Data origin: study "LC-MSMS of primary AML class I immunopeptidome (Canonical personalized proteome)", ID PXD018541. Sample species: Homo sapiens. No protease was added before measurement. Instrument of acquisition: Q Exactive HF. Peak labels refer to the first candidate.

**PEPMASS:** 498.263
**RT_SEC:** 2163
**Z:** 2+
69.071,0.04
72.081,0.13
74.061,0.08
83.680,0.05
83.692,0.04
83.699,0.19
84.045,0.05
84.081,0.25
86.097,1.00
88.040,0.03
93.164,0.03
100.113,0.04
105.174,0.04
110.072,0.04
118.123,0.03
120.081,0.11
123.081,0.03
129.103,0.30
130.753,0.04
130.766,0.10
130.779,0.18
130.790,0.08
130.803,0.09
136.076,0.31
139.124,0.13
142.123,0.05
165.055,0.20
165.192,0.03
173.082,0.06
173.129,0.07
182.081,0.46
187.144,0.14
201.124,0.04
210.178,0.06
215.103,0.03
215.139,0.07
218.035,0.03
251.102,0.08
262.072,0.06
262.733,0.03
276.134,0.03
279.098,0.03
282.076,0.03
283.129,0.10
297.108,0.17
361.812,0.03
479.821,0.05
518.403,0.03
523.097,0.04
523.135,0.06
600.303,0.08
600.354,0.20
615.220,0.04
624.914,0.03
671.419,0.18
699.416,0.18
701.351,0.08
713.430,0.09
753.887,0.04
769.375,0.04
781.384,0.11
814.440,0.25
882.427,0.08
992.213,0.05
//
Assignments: 182.081 -> y1 | 297.108 -> y2 | 781.384 -> y7 | 882.427 -> y8 | 215.139 -> b2 | 699.416 -> b7 | 814.440 -> b8 | 279.098 -> y2-H2O | 187.144 -> a2 | 671.419 -> a7 | 215.103 -> int(VD) | 72.081 -> V immonium | 74.061 -> T immonium | 86.097 -> L/I immonium | 88.040 -> D immonium | 136.076 -> Y immonium
Suggested sequence: ITSRAAVDY (confidence 98%)
Modifications: none | Chemical formula: C43H70N12O15 | Theoretical neutral mass: 994.5084 Da | Protein's organism: Homo sapiens